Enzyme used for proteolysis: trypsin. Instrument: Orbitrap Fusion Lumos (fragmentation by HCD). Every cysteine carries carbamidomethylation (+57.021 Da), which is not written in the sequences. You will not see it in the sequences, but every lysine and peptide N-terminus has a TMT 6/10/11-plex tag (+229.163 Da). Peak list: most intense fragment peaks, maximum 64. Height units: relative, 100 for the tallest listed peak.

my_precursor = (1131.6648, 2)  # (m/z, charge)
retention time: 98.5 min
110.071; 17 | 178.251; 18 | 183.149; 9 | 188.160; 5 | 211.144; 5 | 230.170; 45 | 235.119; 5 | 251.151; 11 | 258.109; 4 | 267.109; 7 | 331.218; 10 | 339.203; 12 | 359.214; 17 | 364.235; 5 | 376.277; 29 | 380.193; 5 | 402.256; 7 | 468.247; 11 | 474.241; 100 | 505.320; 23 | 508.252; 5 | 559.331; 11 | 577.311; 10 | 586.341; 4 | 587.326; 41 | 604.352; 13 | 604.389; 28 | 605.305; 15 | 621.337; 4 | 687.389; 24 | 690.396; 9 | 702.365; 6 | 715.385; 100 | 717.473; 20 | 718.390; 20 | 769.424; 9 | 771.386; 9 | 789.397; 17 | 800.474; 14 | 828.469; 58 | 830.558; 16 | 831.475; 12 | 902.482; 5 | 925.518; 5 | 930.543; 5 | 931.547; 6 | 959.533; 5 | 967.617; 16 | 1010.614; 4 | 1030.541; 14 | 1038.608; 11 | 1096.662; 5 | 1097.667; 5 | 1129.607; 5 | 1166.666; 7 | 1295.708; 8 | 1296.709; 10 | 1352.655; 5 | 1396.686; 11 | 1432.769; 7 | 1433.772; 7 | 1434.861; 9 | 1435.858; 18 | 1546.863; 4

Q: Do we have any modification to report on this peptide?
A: Nope.

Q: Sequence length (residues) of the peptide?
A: Number of residues: 15.

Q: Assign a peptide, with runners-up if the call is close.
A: EDIQLPIQEHLIVEK (99%)

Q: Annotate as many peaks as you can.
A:
b_4: 715.385
b_2: 474.241
b_5: 828.469
cleaved tag: 230.170
b_3: 587.326
y_1: 376.277
y_3: 604.389
a_4: 687.389
y_2: 505.320
y_4: 717.473
int. PIQEHL: 718.390
imm(H): 110.071
b_1: 359.214
y_5: 830.558
y_6: 967.617
int. PIQEH: 605.305
a_5: 800.474
y_8-NH3²⁺: 604.352
int. QLP: 339.203
a_3: 559.331
b_7: 1038.608
int. HL: 251.151
int. PIQE: 468.247
b_9 iso1: 1296.709
a_1: 331.218
int. LP-CO: 183.149
y_10: 1434.861
b_9: 1295.708
int. EH: 267.109
b_10 iso1: 1433.772
b_8: 1166.666
b_10: 1432.769
int. IQEH: 508.252
int. LP: 211.144
b_6: 925.518
y_7 iso1: 1097.667
y_7: 1096.662
int. HLI: 364.235
int. EHL: 380.193
int. QE: 258.109
a_7: 1010.614

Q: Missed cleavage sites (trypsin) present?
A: Zero.

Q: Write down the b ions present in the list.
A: b1, b2, b3, b4, b5, b6, b7, b8, b9 and b10.

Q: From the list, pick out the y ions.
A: y1, y2, y3, y4, y5, y6, y7 and y10.